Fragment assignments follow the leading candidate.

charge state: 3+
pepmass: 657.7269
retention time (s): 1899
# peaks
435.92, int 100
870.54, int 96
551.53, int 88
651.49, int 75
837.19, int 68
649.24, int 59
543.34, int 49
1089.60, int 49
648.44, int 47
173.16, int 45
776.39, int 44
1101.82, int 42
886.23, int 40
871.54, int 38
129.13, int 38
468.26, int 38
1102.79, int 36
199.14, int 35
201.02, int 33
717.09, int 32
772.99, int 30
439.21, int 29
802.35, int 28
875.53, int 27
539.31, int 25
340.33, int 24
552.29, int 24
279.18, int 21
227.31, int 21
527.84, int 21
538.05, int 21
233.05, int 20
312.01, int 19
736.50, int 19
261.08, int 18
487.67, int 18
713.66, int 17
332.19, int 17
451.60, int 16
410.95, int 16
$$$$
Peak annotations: 468.26 [y(4)], 539.31 [y(5)], 870.54 [y(8)], 435.92 [y(8) 2+], 886.23 [y(16) 2+], 201.02 [b(2)], 487.67 [b(9) 2+], 1101.82 [b(10)], 551.53 [b(10) 2+], 717.09 [b(13) 2+], 173.16 [a(2)], 871.54 [y(8) 13C], 1102.79 [b(10) 13C]
Candidate peptides:
1. SLVAHRVPLKPYAAPVPR - 90%
Modifications: none
Molecular formula: C92H151N27O21
Calculated monoisotopic mass: 1970.1578 Da
Explained intensity: 43%
Cleavages seen: 5 of 17
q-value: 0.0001
Source protein: Misshapen-like kinase 1 (Mink1, Q9JM52)
Location: 583-600
Measured neutral mass: 1970.159 Da
Residues the ladder does not order: S1-L2, V3-L9, P11-A13, P15-R18

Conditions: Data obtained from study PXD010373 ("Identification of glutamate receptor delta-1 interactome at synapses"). This one is from Mus musculus. The study maps proteins that bind the glutamate receptor delta-1 (GluD1) at developing synapses, to explain how it organises inhibitory synapses. GluD1 was immunoprecipitated from synaptic membrane fractions of postnatal day 15 mouse brains in three independent replicates, each compared with a control pull-down using total rabbit IgG. Sample details: strain: Swiss; material: brain synaptic membrane fraction; time: postnatal day 15; extract: immunoprecipitation, on-bead tryptic digest. Digestion: trypsin. Setup: Orbitrap Fusion Lumos, HCD. Fragment m/z values are accurate only to about 0.5.